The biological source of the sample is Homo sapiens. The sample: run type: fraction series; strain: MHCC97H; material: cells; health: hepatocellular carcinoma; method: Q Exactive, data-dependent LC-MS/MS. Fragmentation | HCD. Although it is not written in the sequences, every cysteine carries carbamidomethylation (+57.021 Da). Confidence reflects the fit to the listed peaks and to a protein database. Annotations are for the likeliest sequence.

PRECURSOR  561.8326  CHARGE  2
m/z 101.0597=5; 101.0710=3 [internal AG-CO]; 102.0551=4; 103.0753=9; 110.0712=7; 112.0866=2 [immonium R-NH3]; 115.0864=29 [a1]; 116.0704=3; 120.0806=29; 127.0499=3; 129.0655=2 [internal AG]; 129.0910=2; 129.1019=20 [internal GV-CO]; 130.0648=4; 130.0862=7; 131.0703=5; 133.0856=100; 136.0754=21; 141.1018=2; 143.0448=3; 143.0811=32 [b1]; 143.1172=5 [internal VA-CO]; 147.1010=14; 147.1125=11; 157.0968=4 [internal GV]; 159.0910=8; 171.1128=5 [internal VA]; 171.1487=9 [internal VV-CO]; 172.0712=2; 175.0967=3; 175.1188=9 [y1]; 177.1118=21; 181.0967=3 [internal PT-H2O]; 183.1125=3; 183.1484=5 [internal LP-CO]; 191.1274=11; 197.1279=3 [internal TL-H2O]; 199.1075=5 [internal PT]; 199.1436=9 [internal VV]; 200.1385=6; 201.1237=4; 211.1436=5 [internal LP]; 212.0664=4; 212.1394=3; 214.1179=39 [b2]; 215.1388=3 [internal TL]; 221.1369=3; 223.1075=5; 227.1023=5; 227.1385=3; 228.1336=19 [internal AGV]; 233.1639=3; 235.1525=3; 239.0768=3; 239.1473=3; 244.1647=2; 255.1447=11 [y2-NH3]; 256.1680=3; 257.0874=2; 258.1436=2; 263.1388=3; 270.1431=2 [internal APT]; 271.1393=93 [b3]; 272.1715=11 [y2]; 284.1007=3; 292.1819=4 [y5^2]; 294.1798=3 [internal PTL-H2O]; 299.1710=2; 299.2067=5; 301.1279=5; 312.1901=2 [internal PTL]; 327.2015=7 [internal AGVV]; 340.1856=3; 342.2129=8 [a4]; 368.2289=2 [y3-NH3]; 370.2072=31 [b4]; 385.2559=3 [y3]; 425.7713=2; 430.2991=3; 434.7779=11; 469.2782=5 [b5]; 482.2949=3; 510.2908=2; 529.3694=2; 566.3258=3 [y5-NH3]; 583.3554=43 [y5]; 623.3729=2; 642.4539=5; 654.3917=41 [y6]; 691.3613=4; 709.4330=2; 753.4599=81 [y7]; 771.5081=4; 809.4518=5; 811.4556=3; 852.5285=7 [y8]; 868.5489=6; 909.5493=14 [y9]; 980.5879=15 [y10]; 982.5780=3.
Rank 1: [+43.0058]-VAGVVAPTLPR
Match confidence: 0.99
Alternatives: none in contention
Modified residues: carbamylation on the N-terminus
Calculated monoisotopic mass: 1121.6557 Da
Backbone bonds with an ion: 9 of 10
Precursor neutral mass: 1121.651 Da